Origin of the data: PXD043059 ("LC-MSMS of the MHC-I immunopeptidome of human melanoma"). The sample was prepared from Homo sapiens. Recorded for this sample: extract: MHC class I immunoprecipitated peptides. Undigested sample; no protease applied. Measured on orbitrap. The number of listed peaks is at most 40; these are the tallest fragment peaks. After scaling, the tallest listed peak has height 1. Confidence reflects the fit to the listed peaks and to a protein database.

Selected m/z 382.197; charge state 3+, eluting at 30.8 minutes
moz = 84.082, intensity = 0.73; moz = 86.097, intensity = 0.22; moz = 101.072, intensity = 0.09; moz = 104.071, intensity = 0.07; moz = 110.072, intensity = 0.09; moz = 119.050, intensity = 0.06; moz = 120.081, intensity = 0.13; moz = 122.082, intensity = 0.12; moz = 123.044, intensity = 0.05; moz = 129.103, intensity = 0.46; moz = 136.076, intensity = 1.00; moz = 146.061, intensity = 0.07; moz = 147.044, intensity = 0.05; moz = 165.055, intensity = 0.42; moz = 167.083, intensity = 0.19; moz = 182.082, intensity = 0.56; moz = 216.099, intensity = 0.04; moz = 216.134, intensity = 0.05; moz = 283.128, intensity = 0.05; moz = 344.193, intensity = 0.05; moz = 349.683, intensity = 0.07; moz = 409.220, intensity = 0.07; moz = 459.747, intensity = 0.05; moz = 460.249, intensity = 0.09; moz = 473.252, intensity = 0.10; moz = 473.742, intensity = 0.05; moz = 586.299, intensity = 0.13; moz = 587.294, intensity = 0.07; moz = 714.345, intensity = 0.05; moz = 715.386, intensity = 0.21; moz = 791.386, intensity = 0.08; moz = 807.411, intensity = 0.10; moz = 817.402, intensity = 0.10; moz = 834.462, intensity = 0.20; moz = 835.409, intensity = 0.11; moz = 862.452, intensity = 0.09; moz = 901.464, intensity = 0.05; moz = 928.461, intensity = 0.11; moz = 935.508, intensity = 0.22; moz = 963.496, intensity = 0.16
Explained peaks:
- 84.082: imm K-NH3
- 101.072: imm Q
- 120.081: imm F
- 136.076: imm Y
- 182.082: y1
- 216.099: int SQ
- 216.134: b2
- 283.128: y2
- 344.193: b3
- 349.683: b6-NH3^2+
- 473.252: b8-H2O^2+
- 473.742: b8-NH3^2+
- 586.299: y4
- 715.386: b6
- 834.462: a7
- 862.452: b7
- 935.508: a8
- 963.496: b8
Interpretation: KSQSQRFTY
How sure: 99%
Modified residues: none
Molecular formula: C50H77N15O16
Theoretical neutral mass: 1143.5673 Da
Protein match: Nuclear factor of activated T-cells, cytoplasmic 3 (NFATC3, Q12968)
Position in protein: 689-697
Precursor neutral mass: 1143.569 Da